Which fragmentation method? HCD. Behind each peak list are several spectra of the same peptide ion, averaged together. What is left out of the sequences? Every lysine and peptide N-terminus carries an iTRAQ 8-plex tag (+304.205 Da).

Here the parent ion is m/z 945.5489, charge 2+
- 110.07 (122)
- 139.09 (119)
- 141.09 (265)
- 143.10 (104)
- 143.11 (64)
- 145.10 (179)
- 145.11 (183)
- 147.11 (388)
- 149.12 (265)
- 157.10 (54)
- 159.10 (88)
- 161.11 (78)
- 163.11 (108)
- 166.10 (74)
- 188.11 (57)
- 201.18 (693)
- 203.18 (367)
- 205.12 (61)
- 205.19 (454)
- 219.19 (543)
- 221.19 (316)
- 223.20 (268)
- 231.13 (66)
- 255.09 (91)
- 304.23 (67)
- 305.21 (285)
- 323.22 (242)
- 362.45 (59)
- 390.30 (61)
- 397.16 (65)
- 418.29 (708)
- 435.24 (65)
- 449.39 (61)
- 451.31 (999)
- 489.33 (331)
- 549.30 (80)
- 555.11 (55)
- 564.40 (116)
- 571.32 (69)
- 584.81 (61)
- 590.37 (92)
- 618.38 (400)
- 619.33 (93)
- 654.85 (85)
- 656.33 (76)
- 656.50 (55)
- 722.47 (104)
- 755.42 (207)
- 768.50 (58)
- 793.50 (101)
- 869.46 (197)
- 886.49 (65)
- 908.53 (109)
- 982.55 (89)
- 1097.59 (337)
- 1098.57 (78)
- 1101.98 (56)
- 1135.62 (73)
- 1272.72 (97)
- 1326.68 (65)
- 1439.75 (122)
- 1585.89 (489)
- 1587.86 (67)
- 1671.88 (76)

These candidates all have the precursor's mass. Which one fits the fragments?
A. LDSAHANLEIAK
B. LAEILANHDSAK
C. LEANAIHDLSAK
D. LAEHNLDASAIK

D fits best. b and y ions matched in the spectrum: 3 for A, 6 for B, 7 for C and 17 for D.

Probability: 0.99
Identified fragments: y1 = 451.31, y2 = 564.40, y4 = 722.47, y5 = 793.50, y6 = 908.53, y9 = 1272.72, b1 = 418.29, b2 = 489.33, b3 = 618.38, b4 = 755.42, b5 = 869.46, b6 = 982.55, b7 = 1097.59, b7 2+ = 549.30, b8 2+ = 584.81, b10 = 1326.68, b11 = 1439.75, b9-H2O 2+ = 619.33, b10-H2O 2+ = 654.85, a1 = 390.30, a3 = 590.37, Imm-H = 110.07, cleaved tag = 305.21